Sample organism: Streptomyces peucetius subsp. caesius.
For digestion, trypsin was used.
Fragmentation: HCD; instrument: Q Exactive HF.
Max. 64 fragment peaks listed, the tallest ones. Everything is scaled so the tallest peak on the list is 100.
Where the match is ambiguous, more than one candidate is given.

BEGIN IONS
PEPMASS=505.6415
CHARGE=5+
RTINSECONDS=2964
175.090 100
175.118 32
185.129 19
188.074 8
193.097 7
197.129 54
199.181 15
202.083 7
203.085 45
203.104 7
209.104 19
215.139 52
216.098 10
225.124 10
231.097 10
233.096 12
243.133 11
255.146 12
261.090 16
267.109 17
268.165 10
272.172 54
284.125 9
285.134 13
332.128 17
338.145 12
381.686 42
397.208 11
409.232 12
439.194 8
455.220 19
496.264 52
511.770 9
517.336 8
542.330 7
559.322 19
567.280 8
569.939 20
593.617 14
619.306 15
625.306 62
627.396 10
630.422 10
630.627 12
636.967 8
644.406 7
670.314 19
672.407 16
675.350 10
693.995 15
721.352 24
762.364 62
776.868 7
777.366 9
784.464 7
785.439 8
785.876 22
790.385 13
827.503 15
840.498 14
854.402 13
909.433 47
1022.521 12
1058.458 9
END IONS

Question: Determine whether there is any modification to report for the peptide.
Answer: No, none.

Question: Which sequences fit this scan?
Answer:
  AMELATEAHEGFSQIFHESHPR [99%]

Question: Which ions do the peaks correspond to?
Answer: y(1) (175.118), y(2) (272.172), y(3) (409.232), y(4) (496.264), y(5) (625.306), y(6) (762.364), y(6)^2+ (381.686), y(7) (909.433), y(7)^2+ (455.220), y(8) (1022.521), y(10)^2+ (619.306), y(12)^2+ (721.352), y(13)^2+ (785.876), y(14)^2+ (854.402), y(14)^3+ (569.939), y(15)^3+ (593.617), y(17)^3+ (670.314), y(18)^3+ (693.995), b(2) (203.085), b(3) (332.128), y(2)-NH3 (255.146), y(9)-NH3^2+ (567.280), y(13)-H2O^2+ (776.868), y(13)-NH3^2+ (777.366), a(2) (175.090), int(LA) (185.129), int(TE-CO) (203.104), int(AH) (209.104), int(EL-CO) (215.139), int(SQ) (216.098), int(EL-H2O) (225.124), int(TE) (231.097), int(ME-CO) (233.096), int(EL) (243.133), int(ME) (261.090), int(HE) (267.109), int(FH) (285.134), int(EAH) (338.145), int(TEAH) (439.194)

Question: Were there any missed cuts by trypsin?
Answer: Missed cleavages: none.

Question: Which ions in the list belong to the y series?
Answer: y1, y2, y3, y4, y5, y6, y7, y8, y10, y12, y13, y14, y15, y17 and y18.

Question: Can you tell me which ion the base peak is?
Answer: The ion a(2) gives the peak at m/z 175.090; it corresponds to the first 2 residues (AM), charge 1+, minus CO.

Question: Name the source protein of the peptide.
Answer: FxSxx-COOH system tetratricopeptide repeat protein (fxsT, A0ABY6I2X8), residues 979 to 1000.